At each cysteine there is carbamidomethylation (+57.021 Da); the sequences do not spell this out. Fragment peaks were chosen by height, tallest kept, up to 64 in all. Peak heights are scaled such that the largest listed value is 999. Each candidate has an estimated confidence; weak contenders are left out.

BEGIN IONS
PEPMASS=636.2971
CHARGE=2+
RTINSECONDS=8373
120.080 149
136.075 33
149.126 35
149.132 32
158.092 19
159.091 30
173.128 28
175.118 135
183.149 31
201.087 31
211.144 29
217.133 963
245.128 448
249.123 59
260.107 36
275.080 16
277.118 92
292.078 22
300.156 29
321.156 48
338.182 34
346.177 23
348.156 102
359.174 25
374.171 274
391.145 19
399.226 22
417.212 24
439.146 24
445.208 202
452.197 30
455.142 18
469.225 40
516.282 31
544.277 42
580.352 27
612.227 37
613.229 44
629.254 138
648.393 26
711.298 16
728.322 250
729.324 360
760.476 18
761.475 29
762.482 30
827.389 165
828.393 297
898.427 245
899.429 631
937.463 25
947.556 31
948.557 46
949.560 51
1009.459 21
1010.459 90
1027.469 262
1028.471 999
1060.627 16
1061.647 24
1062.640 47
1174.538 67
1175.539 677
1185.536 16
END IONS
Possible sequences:
1. PFEAVVCMYR [secure, 99%]
Modified residues: only the fixed ones | Precursor error: -3.3 ppm | Intensity explained: 53% | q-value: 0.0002 | Protein match: Retinol dehydrogenase 10 (RDH10, Q8IZV5) | Residues: 304-313 | Organism: Homo sapiens | Precursor neutral mass: 1270.580 Da
Marked peaks: 175.118 y1 +R; 338.182 y2 +Y; 469.225 y3 +M; 629.254 y4 +C; 728.322 y5 +V; 827.389 y6 +V; 898.427 y7 +A; 1027.469 y8 +E; 1174.538 y9 +F; 245.128 b2 +PF; 374.171 b3 +E; 445.208 b4 +A; 544.277 b5 +V; 158.092 y1-NH3; 321.156 y2-NH3; 452.197 y3-NH3; 612.227 y4-NH3; 711.298 y5-NH3; 1009.459 y8-H2O; 217.133 a2; 346.177 a3; 417.212 a4; 516.282 a5; 201.087 internal EA; 249.123 internal FE-CO; 260.107 internal VC; 277.118 internal FE; 292.078 internal CM; 300.156 internal EAV; 348.156 internal FEA; 359.174 internal VVC; 391.145 internal VCM; 399.226 internal EAVV; 455.142 internal CMY; 120.080 imm F; 136.075 imm Y

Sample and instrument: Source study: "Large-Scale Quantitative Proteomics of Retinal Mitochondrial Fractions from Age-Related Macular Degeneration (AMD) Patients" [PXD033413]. The sample comes from Homo sapiens. Recorded for this sample: material: retinal pigment epithelium, organelle-enriched fraction; clinical group: early AMD (Minnesota Grading System stage 2). Proteolysis was carried out with trypsin. Data acquired on Orbitrap Fusion Lumos.